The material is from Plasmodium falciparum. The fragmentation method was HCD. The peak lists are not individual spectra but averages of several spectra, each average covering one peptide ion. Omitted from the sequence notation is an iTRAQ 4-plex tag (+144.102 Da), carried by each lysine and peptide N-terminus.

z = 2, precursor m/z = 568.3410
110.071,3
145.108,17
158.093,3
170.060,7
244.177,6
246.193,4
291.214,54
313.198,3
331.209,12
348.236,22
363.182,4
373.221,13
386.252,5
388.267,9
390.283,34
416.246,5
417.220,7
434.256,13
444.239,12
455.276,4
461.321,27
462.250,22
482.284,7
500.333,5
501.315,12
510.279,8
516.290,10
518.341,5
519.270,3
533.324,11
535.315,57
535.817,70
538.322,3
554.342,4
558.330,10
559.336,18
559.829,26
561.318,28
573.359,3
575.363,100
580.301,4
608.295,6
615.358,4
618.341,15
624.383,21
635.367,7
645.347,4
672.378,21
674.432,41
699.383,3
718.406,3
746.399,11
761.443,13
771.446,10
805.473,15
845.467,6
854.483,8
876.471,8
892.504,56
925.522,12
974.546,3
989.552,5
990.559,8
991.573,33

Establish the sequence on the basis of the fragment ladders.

The neutral mass calculated from the precursor m/z 568.3410 and charge 2+ is 1134.667 Da.

y fragments, read from the C-terminus, starting with one water and one proton (19.018):
y1 291.214: +272.196 = K(+144.10)
y2 390.283: +99.069 = V
y3 518.341: +128.058 = Q
y4 575.363: +57.022 = G
y5 674.432: +99.069 = V
y6 805.473: +131.041 = M
y7 892.504: +87.031 = S
The whole peptide (MH+) lies 243.17 above the last y ion, matching V with the terminal +144.10

Stepping through the b ions from the N-terminus, beginning from a proton (1.007):
b1 244.177: +243.170 = V with the terminal +144.10
b2 331.209: +87.032 = S
b3 462.250: +131.041 = M
b4 561.318: +99.068 = V
b5 618.341: +57.023 = G
b6 746.399: +128.058 = Q
b7 845.467: +99.068 = V
(MH+ - H2O) less the final b ion: 272.20 = K(+144.10)

The peptide assignment is VSMVGQVK, for which the calculated mass is 1134.667 Da.

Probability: 99%
Marked peaks:
- intact tag, 145.108
- b1, 244.177
- y1, 291.214
- b2-H2O, 313.198
- b2, 331.209
- y2, 390.283
- a3, 434.256
- b3-H2O, 444.239
- b3, 462.250
- y3-H2O, 500.333
- y3-NH3, 501.315
- y3, 518.341
- a4, 533.324
- precursor-H2O(2+), 559.336
- precursor-NH3(2+), 559.829
- b4, 561.318
- y4, 575.363
- b5, 618.341
- y5, 674.432
- a6, 718.406
- b6, 746.399
- y6, 805.473
- b7, 845.467
- y7, 892.504